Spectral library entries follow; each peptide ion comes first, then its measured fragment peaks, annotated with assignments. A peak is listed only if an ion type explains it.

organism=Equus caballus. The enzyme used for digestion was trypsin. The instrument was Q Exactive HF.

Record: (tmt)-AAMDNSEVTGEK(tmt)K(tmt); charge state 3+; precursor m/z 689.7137
230.17	100	whole tag
273.21	12	a1
301.21	24	b1
344.25	6	a2
367.27	8	y2(2+)
372.24	22	b2
376.28	18	y1
431.79	3	y3(2+)
460.30	11	y4(2+)
503.28	11	b3
510.83	15	y5(2+)
560.36	9	y6(2+)
618.31	31	b4
624.88	4	y7(2+)
668.40	5	y8(2+)
683.72	4	p-H2O(3+)
684.05	6	p-NH3(3+)
716.91	3	y9-NH3(2+)
725.42	16	y9(2+)
732.35	9	b5
733.53	5	y2
782.93	5	y10(2+)
791.39	3	a6
801.38	5	b6-H2O
819.39	7	b6
846.44	5	b12(2+)
848.45	5	y11(2+)
883.97	9	y12(2+)
919.60	15	y4
948.43	21	b7
1020.65	19	y5
1047.50	5	b8
1119.71	7	y6
1334.62	3	b11
1335.62	5	b11 iso1
How sure: 99%

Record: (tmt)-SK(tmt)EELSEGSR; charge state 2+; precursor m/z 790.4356
112.09	11	R-NH3 immonium
175.12	76	y1
230.17	74	whole tag
317.20	16	b1
319.17	97	y3
431.19	11	y4-NH3
523.32	24	b5(2+)
535.25	18	y5
631.36	15	b7(2+)
648.33	46	y6
659.87	20	b8(2+)
674.46	13	b2
777.37	17	y7
781.43	71	p-H2O(2+)
781.93	100	p-NH3(2+)
803.50	14	b3
904.55	16	a4
906.42	12	y8
932.55	26	b4
1261.70	24	b7
How sure: 99%

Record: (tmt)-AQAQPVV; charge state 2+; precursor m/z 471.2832
118.09	3	y1
169.13	73	internal PV-CO
197.13	30	internal PV
200.10	6	internal QA
217.15	6	y2
230.17	24	whole tag
273.21	5	a1
301.21	13	b1
314.21	12	y3
401.27	5	a2
412.24	2	b2-NH3
429.27	61	b2
483.28	5	b3-NH3
500.30	63	b3
600.37	26	a4
611.33	3	b4-NH3
628.36	100	b4
How sure: 99%

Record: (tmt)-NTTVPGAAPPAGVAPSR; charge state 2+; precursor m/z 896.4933
112.09	2	R-NH3 immonium
141.10	1	internal AP-CO
155.08	1	internal PG
157.11	1	y1-H2O
158.09	1	y1-NH3
169.10	2	internal AP
175.12	8	y1
185.09	1	internal PS
226.12	4	internal PGA
230.17	21	whole tag
245.12	1	y2-NH3
266.15	4	internal APP
297.16	4	internal PGAA
299.17	2	internal AGVA
316.22	6	a1
323.17	5	internal PPAG
342.18	9	y3-NH3
344.21	21	b1
359.20	8	y3
394.21	3	internal PGAAP
396.22	1	internal PAGVA
413.21	4	y4-NH3
417.27	9	a2
422.24	7	internal PPAGV
426.24	2	y9(2+)
427.25	2	b2-H2O
430.24	6	y4
445.26	20	b2
493.28	11	internal PPAGVA
518.31	10	a3
528.30	14	b3-H2O
546.31	67	b3
586.33	3	y6
617.38	21	a4
627.37	12	b4-H2O
645.38	50	b4
657.37	1	y7
737.39	1	y8-NH3
754.42	4	y8
799.45	4	b6
833.46	1	y9-H2O
834.45	11	y9-NH3
842.49	3	a7
851.47	26	y9
870.49	9	b7
887.49	3	p-H2O(2+)
887.99	6	p-NH3(2+)
905.48	1	y10-NH3
913.53	1	a8
922.51	8	y10
924.50	1	b8-NH3
941.52	16	b8
993.55	3	y11
1050.57	7	y12
1129.61	3	y13-H2O
1130.60	5	y13-NH3
1147.62	100	y13
1246.69	11	y14
1347.74	9	y15
1448.79	7	y16
How sure: 99%

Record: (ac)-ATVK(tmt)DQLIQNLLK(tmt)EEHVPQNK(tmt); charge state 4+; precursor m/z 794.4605
110.07	28	H immonium
173.13	3	internal TV-CO
197.09	2	b2-H2O
198.12	3	internal PQ-CO
201.12	2	internal TV
215.10	8	b2
226.12	6	internal PQ
230.17	30	whole tag
242.15	3	internal QL
243.11	3	internal QN
244.09	5	internal DQ
286.18	3	a3
296.16	6	b3-H2O
314.17	5	b3
336.22	6	b4(2+)
349.70	6	y4-NH3(2+)
356.19	3	internal IQN
358.22	22	y4(2+)
376.28	13	y1
384.73	4	b5-H2O(2+)
448.75	2	b6-H2O(2+)
457.76	3	b6(2+)
473.29	6	y2-NH3
490.32	28	y2
514.30	8	b7(2+)
601.35	11	y3-NH3
616.35	3	internal K(tmt)EE
618.38	14	y3
671.43	8	b4
698.40	3	y4-NH3
714.43	6	internal K(tmt)DQL
715.43	100	y4
729.44	3	internal LK(tmt)EE
753.41	3	internal K(tmt)EEH
783.95	3	y9(2+)
786.46	13	b5
814.50	6	y5
840.50	6	y10(2+)
886.52	2	a6
897.04	3	y11(2+)
914.51	23	b6
951.56	2	y6
954.06	4	y12(2+)
983.61	4	b13(2+)
999.60	3	a7
1018.09	3	y13(2+)
1027.60	19	b7
1048.13	4	b14(2+)
1065.62	2	y14-H2O(2+)
1074.63	4	y14(2+)
1104.14	2	b15-NH3(2+)
1112.65	12	b15(2+)
1140.68	10	b8
1181.18	7	b16(2+)
1268.74	2	b9
1334.76	2	b19-NH3(2+)
How sure: 99%

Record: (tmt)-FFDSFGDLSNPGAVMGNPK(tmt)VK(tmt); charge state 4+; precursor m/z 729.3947
120.08	71	F immonium
155.08	22	internal PG
183.11	5	internal LS-H2O
201.12	9	internal LS
212.10	7	internal NP
226.12	40	internal PGA
228.13	6	internal GAV
230.17	100	whole tag
320.12	8	internal FGD
325.19	18	internal PGAV
376.28	51	y1
377.24	14	b1
465.33	41	y4(2+)
475.34	10	y2
519.32	7	y11(3+)
522.35	7	y5(2+)
524.31	9	b2
550.86	44	y6(2+)
616.38	58	y7(2+)
639.33	45	b3
665.92	32	y8(2+)
701.44	31	y9(2+)
708.35	14	b4-H2O
726.37	49	b4
769.96	5	y11-NH3(2+)
778.47	69	y11(2+)
845.44	6	a5
873.43	12	b5
929.65	23	y4
930.46	13	b6
1045.48	97	b7
1100.72	11	y6
1158.57	10	b8
1227.59	8	b9-H2O
1231.76	11	y7
1245.60	8	b9
1359.64	10	b10
How sure: 99%